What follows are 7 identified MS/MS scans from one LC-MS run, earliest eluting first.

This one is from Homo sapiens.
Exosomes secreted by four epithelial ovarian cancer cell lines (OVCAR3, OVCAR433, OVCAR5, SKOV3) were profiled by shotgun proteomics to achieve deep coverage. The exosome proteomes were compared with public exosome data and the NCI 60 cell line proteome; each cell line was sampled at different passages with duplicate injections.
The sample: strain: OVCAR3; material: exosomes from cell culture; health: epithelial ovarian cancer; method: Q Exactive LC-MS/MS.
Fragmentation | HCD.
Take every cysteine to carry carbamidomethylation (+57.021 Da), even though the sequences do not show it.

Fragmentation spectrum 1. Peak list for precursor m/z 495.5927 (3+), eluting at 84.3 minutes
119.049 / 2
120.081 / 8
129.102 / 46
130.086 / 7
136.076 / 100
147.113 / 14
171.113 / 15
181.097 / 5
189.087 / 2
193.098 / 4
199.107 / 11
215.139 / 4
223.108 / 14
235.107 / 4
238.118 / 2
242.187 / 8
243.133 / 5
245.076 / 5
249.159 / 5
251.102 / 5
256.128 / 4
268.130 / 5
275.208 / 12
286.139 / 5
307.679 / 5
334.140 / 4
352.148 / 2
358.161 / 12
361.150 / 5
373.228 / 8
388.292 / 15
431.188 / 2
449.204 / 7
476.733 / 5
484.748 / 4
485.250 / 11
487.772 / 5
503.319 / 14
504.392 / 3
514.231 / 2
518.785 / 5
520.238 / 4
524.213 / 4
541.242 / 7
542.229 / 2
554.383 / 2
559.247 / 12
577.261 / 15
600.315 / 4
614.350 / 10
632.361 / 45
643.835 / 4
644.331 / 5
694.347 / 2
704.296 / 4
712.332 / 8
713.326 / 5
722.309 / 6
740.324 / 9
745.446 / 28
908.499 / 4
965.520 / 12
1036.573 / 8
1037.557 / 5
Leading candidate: PTSYAGYIEDLKK
Reliability: 99%
Other candidates: nothing close
Mass error: +0.3 ppm
Bond coverage: 11 of 12
Taxon: Homo sapiens
Residues the ladder does not order: P1-T2
Identified fragments: 147.113 -> y1, 275.208 -> y2, 388.292 -> y3, 503.319 -> y4, 632.361 -> y5, 745.446 -> y6, 373.228 -> y6++, 908.499 -> y7, 965.520 -> y8, 1036.573 -> y9, 518.785 -> y9++, 600.315 -> y10++, 643.835 -> y11++, 199.107 -> b2, 286.139 -> b3, 449.204 -> b4, 520.238 -> b5, 577.261 -> b6, 740.324 -> b7, 129.102 -> y1-H2O, 130.086 -> y1-NH3, 614.350 -> y5-H2O, 307.679 -> y5-H2O++, 181.097 -> b2-H2O, 268.130 -> b3-H2O, 431.188 -> b4-H2O, 559.247 -> b6-H2O, 722.309 -> b7-H2O, 171.113 -> a2, 712.332 -> a7, 189.087 -> TS internal, 215.139 -> IE-CO internal, 223.108 -> SY-CO internal, 235.107 -> YA internal, 242.187 -> LK internal, 243.133 -> IE internal, 245.076 -> ED internal, 251.102 -> SY internal, 334.140 -> TSY-H2O internal, 352.148 -> TSY internal, 358.161 -> IED internal, 136.076 -> Y immonium, 644.331 -> y11++ iso1

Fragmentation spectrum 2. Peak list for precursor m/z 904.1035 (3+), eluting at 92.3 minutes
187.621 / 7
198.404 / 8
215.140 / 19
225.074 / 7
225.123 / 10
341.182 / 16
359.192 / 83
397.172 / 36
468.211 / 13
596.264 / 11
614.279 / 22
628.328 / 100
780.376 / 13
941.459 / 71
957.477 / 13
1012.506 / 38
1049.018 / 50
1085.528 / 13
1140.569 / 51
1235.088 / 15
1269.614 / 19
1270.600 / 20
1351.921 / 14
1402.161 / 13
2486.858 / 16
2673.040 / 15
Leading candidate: ELGDAQPNPDKYLEGAAGQQPTAPDK
Reliability: 90%
Other candidates: nothing close
Mass error: +0.2 ppm
Bond coverage: 7 of 25
Taxon: Homo sapiens
Residues the ladder does not order: E1-Q6, P7-L13, G15-A16, G18-Q20, P21-A23, P24-K26
Identified fragments: 359.192 -> y3, 628.328 -> y6, 941.459 -> y9, 1012.506 -> y10, 1140.569 -> y12, 1269.614 -> y13, 1049.018 -> y20++, 614.279 -> b6, 341.182 -> y3-H2O, 225.123 -> b2-H2O, 397.172 -> b4-H2O, 468.211 -> b5-H2O, 596.264 -> b6-H2O, 215.140 -> a2

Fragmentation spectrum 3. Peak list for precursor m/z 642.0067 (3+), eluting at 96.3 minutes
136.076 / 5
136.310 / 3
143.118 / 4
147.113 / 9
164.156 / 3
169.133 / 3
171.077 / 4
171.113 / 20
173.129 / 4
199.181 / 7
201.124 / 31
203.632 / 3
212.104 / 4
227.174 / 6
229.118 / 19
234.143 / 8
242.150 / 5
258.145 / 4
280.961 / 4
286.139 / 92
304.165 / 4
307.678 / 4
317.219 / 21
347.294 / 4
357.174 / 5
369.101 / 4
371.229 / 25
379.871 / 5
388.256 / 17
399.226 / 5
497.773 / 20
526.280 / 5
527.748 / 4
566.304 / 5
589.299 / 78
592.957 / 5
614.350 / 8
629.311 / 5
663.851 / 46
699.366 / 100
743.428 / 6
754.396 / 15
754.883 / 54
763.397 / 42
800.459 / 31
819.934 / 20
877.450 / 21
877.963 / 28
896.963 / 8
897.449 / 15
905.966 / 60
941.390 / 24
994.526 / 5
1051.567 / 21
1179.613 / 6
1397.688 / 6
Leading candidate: IGDLQAFQGHGAGNLAGLKG
Reliability: 98%
Other candidates: nothing close
Mass error: +1.0 ppm
Bond coverage: 11 of 19
Taxon: Homo sapiens
Residues the ladder does not order: H10-G11, A12-G17, L18-G20
Identified fragments: 317.219 -> y3, 800.459 -> y9, 994.526 -> y11, 497.773 -> y11++, 1051.567 -> y12, 526.280 -> y12++, 1179.613 -> y13, 663.851 -> y14++, 699.366 -> y15++, 763.397 -> y16++, 819.934 -> y17++, 877.450 -> y18++, 905.966 -> y19++, 171.113 -> b2, 286.139 -> b3, 399.226 -> b4, 754.883 -> y16-NH3++, 896.963 -> y19-H2O++, 897.449 -> y19-NH3++, 589.299 -> b12-H2O++, 143.118 -> a2, 258.145 -> a3, 371.229 -> a4, 201.124 -> DL-CO internal, 229.118 -> DL internal, 242.150 -> LQ internal, 357.174 -> DLQ internal

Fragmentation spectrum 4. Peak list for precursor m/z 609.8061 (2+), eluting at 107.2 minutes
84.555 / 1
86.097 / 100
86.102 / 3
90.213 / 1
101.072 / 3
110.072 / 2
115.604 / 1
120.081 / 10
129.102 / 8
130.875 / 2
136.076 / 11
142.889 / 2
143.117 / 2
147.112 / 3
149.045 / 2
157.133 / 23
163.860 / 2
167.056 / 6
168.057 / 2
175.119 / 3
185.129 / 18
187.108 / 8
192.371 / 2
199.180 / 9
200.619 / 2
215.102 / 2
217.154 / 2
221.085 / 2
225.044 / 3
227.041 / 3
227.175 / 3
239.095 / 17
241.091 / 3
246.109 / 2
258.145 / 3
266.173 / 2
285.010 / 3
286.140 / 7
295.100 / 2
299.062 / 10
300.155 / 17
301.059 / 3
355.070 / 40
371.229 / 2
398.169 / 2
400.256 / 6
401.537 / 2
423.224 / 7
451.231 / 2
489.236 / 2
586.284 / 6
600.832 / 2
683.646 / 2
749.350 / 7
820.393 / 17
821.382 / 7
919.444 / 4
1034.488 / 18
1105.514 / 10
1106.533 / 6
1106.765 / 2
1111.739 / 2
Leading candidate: IADVAYYFEK
Reliability: 99%
Other candidates: nothing close
Mass error: +0.7 ppm
Bond coverage: 8 of 9
Taxon: Homo sapiens
Residues the ladder does not order: F8-E9
Identified fragments: 147.112 -> y1, 423.224 -> y3, 586.284 -> y4, 749.350 -> y5, 820.393 -> y6, 919.444 -> y7, 1034.488 -> y8, 1105.514 -> y9, 185.129 -> b2, 300.155 -> b3, 129.102 -> y1-H2O, 258.145 -> y2-H2O, 451.231 -> y7-H2O++, 157.133 -> a2, 187.108 -> DV-CO internal, 215.102 -> DV internal, 286.140 -> ADV internal, 398.169 -> AYY internal, 86.097 -> L/I immonium, 120.081 -> F immonium, 136.076 -> Y immonium

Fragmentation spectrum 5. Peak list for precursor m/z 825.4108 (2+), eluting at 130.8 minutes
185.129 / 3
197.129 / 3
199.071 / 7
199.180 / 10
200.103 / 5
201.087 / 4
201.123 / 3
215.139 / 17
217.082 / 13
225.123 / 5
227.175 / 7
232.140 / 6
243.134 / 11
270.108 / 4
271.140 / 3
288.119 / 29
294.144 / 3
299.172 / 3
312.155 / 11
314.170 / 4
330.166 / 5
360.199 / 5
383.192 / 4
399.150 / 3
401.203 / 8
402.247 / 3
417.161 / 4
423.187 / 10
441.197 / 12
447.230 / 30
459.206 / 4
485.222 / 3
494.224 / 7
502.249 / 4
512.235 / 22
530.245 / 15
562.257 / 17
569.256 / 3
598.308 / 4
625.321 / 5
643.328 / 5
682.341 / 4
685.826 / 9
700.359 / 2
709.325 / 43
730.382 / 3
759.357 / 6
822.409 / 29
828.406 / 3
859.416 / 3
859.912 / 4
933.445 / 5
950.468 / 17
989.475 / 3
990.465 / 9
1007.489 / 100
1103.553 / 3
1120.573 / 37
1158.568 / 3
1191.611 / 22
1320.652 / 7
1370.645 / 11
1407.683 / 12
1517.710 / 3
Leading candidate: ELSEALGQIFDSQRG
Reliability: 99%
Other candidates: nothing close
Mass error: +0.8 ppm
Bond coverage: 12 of 14
Taxon: Homo sapiens
Residues the ladder does not order: E1-L2, R14-G15
Identified fragments: 232.140 -> y2, 360.199 -> y3, 447.230 -> y4, 562.257 -> y5, 709.325 -> y6, 822.409 -> y7, 950.468 -> y8, 1007.489 -> y9, 1120.573 -> y10, 1191.611 -> y11, 1320.652 -> y12, 1407.683 -> y13, 243.134 -> b2, 330.166 -> b3, 459.206 -> b4, 530.245 -> b5, 643.328 -> b6, 828.406 -> b8, 933.445 -> y8-NH3, 989.475 -> y9-H2O, 990.465 -> y9-NH3, 1103.553 -> y10-NH3, 225.123 -> b2-H2O, 312.155 -> b3-H2O, 441.197 -> b4-H2O, 512.235 -> b5-H2O, 625.321 -> b6-H2O, 682.341 -> b7-H2O, 215.139 -> a2, 502.249 -> a5, 185.129 -> AL internal, 199.071 -> SE-H2O internal, 201.087 -> EA internal, 201.123 -> LS internal, 217.082 -> SE internal, 270.108 -> SEA-H2O internal, 288.119 -> SEA internal, 299.172 -> LGQ internal, 314.170 -> EAL internal, 401.203 -> LSEA internal
Probable second peptide in the scan: LIAQACVSIFPDSGHFNVDNIR, charge 3, m/z 825.08; its peaks: 227.175 -> b2, 402.247 -> y3, 730.382 -> y6, 1158.568 -> y10, 1370.645 -> y12, 1517.710 -> y13

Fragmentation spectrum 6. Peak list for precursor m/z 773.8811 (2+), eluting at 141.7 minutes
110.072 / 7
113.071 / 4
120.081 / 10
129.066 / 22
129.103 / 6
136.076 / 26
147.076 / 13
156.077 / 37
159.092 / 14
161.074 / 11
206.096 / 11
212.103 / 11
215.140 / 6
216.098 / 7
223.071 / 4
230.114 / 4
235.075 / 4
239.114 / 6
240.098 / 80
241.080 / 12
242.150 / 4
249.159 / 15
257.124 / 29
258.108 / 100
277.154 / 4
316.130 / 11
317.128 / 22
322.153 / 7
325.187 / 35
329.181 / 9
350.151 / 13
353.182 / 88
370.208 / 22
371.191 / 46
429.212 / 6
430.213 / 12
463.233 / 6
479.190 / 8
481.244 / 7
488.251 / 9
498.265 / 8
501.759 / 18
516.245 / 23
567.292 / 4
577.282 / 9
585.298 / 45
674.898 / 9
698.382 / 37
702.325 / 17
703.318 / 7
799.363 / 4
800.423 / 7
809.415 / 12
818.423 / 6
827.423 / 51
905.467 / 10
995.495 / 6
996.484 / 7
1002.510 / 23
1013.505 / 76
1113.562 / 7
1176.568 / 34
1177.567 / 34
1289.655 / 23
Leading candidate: Q(+0.98)QLYWELSQLTH
Reliability: 90%
Other candidates: QQ(+0.98)LYWELSQLTH [10%]
Mass error: +0.8 ppm
Bond coverage: 10 of 11
Taxon: Homo sapiens
Residues the ladder does not order: Q1-Q2
Identified fragments, taking the likeliest candidate: 156.077 -> y1, 257.124 -> y2, 370.208 -> y3, 498.265 -> y4, 585.298 -> y5, 698.382 -> y6, 827.423 -> y7, 1013.505 -> y8, 1176.568 -> y9, 1289.655 -> y10, 258.108 -> b2, 371.191 -> b3, 239.114 -> y2-H2O, 481.244 -> y4-NH3, 567.292 -> y5-H2O, 809.415 -> y7-H2O, 995.495 -> y8-H2O, 996.484 -> y8-NH3, 240.098 -> b2-H2O, 241.080 -> b2-NH3, 353.182 -> b3-H2O, 516.245 -> b4-H2O, 702.325 -> b5-H2O, 230.114 -> a2, 215.140 -> LT internal, 216.098 -> SQ internal, 242.150 -> QL internal, 249.159 -> LY-CO internal, 277.154 -> LY internal, 316.130 -> WE internal, 322.153 -> YW-CO internal, 329.181 -> LSQ internal, 350.151 -> YW internal, 429.212 -> WEL internal, 463.233 -> LYW internal, 479.190 -> YWE internal, 110.072 -> H immonium, 136.076 -> Y immonium, 159.092 -> W immonium, 1177.567 -> y9 iso1

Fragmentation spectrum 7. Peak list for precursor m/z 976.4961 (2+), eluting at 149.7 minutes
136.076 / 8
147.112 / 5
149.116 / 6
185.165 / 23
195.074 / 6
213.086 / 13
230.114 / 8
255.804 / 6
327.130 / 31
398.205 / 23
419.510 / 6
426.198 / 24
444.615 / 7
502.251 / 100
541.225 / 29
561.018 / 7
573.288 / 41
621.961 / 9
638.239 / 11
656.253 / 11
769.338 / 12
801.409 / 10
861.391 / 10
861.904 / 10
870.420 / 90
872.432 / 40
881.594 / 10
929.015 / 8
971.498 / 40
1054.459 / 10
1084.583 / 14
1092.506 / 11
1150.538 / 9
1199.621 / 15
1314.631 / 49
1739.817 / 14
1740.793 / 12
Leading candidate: IVPDNVDDIVADLAPEEK
Reliability: 99%
Other candidates: nothing close
Mass error: -0.5 ppm
Bond coverage: 10 of 17
Taxon: Homo sapiens
Residues the ladder does not order: I1-V2, P3-V6, D12-L13, P15-E17
Identified fragments: 147.112 -> y1, 502.251 -> y4, 573.288 -> y5, 801.409 -> y7, 872.432 -> y8, 971.498 -> y9, 1084.583 -> y10, 1199.621 -> y11, 1314.631 -> y12, 1739.817 -> y16, 870.420 -> y16++, 861.904 -> y16-NH3++, 185.165 -> a2, 213.086 -> PD internal, 327.130 -> PDN internal, 426.198 -> VPDN internal, 541.225 -> PDNVD internal, 656.253 -> PDNVDD internal